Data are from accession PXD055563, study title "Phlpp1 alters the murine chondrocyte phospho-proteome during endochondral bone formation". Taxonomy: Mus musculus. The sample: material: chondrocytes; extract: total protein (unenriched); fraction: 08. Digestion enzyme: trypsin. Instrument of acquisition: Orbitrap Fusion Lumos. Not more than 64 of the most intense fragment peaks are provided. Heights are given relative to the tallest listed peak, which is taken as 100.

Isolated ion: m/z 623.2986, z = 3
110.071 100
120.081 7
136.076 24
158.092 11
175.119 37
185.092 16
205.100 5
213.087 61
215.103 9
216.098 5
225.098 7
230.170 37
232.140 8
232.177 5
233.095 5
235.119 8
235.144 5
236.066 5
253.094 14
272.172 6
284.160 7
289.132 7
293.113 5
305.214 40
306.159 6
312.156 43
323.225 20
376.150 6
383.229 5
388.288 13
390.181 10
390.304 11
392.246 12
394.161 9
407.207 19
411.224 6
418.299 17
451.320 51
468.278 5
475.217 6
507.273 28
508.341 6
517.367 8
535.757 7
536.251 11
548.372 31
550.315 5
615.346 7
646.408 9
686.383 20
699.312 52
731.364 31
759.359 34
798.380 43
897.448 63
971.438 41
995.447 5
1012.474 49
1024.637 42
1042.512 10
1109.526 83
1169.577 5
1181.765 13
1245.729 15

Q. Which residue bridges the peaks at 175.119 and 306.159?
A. The distance between the peaks is 131.040, which fits the residue mass of methionine (M), 131.040.

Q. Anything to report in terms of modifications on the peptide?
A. Yes, the following: a TMTpro tag on the N-terminus.

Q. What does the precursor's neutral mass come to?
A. Neutral mass: 1866.874 Da; formula: (m/z − 1.00728) × 3.

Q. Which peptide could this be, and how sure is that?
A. (tmtpro)-SDDHPDVVYETMR
Confidence: 0.99
Alternative assignments: none in contention

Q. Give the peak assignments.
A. 175.119 y1 | 306.159 y2 | 407.207 y3 | 536.251 y4 | 699.312 y5 | 798.380 y6 | 897.448 y7 | 1012.474 y8 | 1109.526 y9 | 392.246 b1 | 507.273 b2 | 759.359 b4 | 971.438 b6 | 535.757 b7++ | 1169.577 b8 | 158.092 y1-NH3 | 289.132 y2-NH3 | 390.181 y3-NH3 | 995.447 y8-NH3 | 731.364 a4 | 185.092 int(PD-CO) | 205.100 int(TM-CO) | 213.087 int(PD) | 215.103 int(DV) | 225.098 int(DH-CO) | 233.095 int(TM) | 235.119 int(HP) | 253.094 int(DH) | 293.113 int(YE) | 312.156 int(PDV) | 376.150 int(YET-H2O) | 394.161 int(YET) | 411.224 int(PDVV) | 110.071 imm(H) | 136.076 imm(Y) | 305.214 cleaved tag

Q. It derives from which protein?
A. DCC-interacting protein 13-alpha (Appl1, Q8K3H0), residues 513 to 525.

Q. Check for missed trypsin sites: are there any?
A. Missed sites: 0.

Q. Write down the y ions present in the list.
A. y1, y2, y3, y4, y5, y6, y7, y8 and y9.

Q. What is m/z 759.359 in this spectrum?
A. m/z: 759.359 | Ion: b4 | Description: the first 4 residues (SDDH), charge 1+